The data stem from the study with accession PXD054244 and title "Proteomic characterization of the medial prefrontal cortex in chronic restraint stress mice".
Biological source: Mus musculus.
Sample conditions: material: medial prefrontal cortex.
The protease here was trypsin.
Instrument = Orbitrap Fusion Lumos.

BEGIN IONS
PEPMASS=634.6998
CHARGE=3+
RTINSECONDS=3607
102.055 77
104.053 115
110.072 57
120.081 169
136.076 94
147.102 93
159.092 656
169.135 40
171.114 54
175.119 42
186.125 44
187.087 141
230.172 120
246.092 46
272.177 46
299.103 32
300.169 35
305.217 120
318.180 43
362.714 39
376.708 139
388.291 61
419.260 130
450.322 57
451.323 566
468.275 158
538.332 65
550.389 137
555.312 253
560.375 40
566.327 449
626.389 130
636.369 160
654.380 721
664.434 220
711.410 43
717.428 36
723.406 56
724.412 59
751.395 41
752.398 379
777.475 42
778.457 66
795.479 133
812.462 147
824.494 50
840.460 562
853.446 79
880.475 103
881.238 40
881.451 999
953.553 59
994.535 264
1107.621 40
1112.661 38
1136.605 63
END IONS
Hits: {"[TMTpro]-NFWELLMNVK[TMTpro]": "99%"}
Formula: C77[13C]14H142N16[15N]4O21S
Precursor error: +2.4 ppm
Cleavages seen: 9 of 9
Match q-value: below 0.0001
Protein's organism: Mus musculus
Precursor neutral mass: 1901.078 Da
Order taken from the database: none
Ions assigned: imm E = 102.055 | imm M = 104.053 | imm F = 120.081 | imm W = 159.092 | internal MN = 246.092 | intact tag = 305.217 | b1 = 419.260 | y1 = 451.323 | a2 = 538.332 | y2 = 550.389 | b2 = 566.327 | y3 = 664.434 | a3 = 724.412 | b3 = 752.398 | y4-NH3 = 778.457 | y4 = 795.479 | b4 = 881.451 | b5 = 994.535 | b6 = 1107.621